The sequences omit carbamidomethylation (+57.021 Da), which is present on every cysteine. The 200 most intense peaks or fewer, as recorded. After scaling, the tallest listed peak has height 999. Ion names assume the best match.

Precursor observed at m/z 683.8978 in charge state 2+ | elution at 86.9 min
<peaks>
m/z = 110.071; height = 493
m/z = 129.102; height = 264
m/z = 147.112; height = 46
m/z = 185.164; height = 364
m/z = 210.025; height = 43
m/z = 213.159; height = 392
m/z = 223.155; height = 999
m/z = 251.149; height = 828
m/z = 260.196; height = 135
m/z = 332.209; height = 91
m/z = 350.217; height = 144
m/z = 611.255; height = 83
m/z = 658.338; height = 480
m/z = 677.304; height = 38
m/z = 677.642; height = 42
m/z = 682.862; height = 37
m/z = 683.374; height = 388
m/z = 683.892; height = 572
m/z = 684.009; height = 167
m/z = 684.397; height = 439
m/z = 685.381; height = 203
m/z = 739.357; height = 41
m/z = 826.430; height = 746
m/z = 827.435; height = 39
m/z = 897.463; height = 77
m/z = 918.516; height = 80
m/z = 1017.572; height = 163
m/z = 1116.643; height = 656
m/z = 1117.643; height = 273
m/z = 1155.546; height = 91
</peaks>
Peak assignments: 147.112 y1 | 260.196 y2 | 1017.572 y9 | 1116.643 y10 | 251.149 b2 | 350.217 b3 | 129.102 y1-H2O | 332.209 b3-H2O | 223.155 a2 | 683.892 precursor^2+ | 110.071 immonium H | 684.397 precursor^2+ 13C | 1117.643 y10 13C
ID: HIVVAVNKMDLK [very likely, 90%]
PTMs: none
Chemical formula: C61H107N17O16S
Calculated monoisotopic mass: 1365.7802 Da
Explained intensity: 61%
Bond coverage: 4 of 11
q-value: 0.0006
Protein: Sulfate adenylyltransferase subunit 1 (cysNC, Q88NA8)
Residues: 159-170
Species: Pseudomonas putida
Measured neutral mass: 1365.781 Da
Another precursor seems to contribute: VLEEAPAPGIDEK, charge 2, m/z 684.36; its peaks: 213.159 b2 | 658.338 y6 | 826.430 y8 | 897.463 y9 | 1155.546 y11

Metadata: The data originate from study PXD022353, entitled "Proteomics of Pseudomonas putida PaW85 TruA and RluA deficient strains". Biological source: Pseudomonas putida KT2440. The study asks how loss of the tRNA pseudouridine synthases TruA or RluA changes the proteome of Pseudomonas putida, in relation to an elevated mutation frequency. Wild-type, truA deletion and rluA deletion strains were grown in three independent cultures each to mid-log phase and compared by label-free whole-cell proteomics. The sample: strain: PaW85 (KT2440 isogenic); material: whole cells; genotype: rluA deletion; medium: M9 glucose + casamino acids; time: mid-log phase. Peptides were generated by digestion with trypsin. Instrument for these spectra: LTQ Orbitrap XL.